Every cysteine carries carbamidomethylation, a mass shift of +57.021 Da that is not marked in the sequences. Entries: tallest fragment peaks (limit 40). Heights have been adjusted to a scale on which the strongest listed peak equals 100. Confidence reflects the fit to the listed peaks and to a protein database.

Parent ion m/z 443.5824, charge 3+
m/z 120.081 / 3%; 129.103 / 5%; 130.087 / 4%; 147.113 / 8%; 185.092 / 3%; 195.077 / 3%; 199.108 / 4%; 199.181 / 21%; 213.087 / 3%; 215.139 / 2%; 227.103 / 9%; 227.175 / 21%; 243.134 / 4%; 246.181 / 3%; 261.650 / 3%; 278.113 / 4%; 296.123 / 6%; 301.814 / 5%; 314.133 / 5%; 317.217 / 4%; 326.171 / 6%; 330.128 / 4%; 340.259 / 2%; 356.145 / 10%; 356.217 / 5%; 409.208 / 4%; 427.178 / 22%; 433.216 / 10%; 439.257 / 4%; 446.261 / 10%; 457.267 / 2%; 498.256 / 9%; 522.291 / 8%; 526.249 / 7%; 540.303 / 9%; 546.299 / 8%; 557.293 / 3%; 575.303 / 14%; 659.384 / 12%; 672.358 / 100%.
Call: LIETTVPEEAVK (confidence 0.99)
Modifications: none | Formula: C59H101N13O21 | Theoretical neutral mass: 1327.7235 Da | Error: +1.4 ppm | Intensity explained: 70% | Cleavages seen: 9 of 11 | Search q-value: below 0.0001 | Protein match: Ornithine carbamoyltransferase, mitochondrial (SMACR_02389, A0A8S8ZQK0) | Residues: 256-267 | Organism: Sordaria macrospora | Order taken from the database: T5-V6
Fragment assignments: 147.11 is y1 | 246.18 is y2 | 317.22 is y3 | 446.26 is y4 | 575.30 is y5 | 672.36 is y6 | 227.18 is b2 | 356.22 is b3 | 457.27 is b4 | 129.10 is y1-H2O | 130.09 is y1-NH3 | 557.29 is y5-H2O | 439.26 is b4-H2O | 540.30 is b5-H2O | 199.18 is a2 | 199.11 is internal PE-CO | 215.14 is internal IE-CO | 227.10 is internal PE | 243.13 is internal IE | 326.17 is internal VPE | 330.13 is internal EEA | 356.15 is internal PEE | 526.25 is internal PEEAV

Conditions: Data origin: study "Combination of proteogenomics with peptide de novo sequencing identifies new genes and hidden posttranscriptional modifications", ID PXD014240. This sample is of Sordaria macrospora origin. The sample: strain: R19027 (wild type); genotype: wild type; genome: PRJNA391581; material: mycelium; time: 7 days; medium: BMM liquid medium; method: trypsin digestion, pH 8. Digestion of the proteins employed trypsin.